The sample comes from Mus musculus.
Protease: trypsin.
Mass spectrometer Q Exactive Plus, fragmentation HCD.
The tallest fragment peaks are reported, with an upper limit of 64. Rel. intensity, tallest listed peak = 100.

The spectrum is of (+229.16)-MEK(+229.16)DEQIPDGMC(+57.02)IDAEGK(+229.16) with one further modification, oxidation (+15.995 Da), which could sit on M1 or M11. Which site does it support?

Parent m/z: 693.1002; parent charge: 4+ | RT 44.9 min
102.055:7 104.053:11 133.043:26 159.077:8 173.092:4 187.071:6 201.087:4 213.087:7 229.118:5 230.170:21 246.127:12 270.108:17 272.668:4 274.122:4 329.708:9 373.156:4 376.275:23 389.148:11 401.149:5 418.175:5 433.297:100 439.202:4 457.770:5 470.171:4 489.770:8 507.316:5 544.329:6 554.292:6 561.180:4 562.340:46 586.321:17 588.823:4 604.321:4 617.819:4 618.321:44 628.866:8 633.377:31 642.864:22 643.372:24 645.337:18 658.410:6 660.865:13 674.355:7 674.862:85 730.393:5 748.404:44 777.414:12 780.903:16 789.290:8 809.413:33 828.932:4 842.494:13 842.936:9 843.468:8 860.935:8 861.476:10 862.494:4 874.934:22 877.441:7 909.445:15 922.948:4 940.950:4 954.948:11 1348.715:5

b6++ at 618.321, b7++ at 674.862 and b10++ at 809.413 can be explained by M1 but not by M11. The modification is placed on M1, which gives (+229.16)-M(+15.99)EK(+229.16)DEQIPDGMC(+57.02)IDAEGK(+229.16).

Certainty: 0.99
Fragment matches:
y2+ 433.30
b7++ 674.86
y3+ 562.34
y5+ 748.40
b6++ 618.32
b10++ 809.41
y4+ 633.38
imm(C(cam)) 133.04
y1+ 376.28
b11++ 874.93
whole tag 230.17
internal PDG 270.11
b9++ 780.90
internal C(+57.02)I-CO 246.13
internal C(+57.02)ID 389.15
b12++ 954.95
imm(M) 104.05
b4++ 489.77
internal DA-CO 159.08
internal PD 213.09
imm(E) 102.06
y3-H2O+ 544.33
internal DA 187.07
b5++ 554.29
y5-H2O+ 730.39
b7+ 1348.72
internal ID 229.12
internal PDGM 401.15
internal C(+57.02)I 274.12
internal PDGMC(+57.02) 561.18
internal AE 201.09
y3-H2O++ 272.67
internal AE-CO 173.09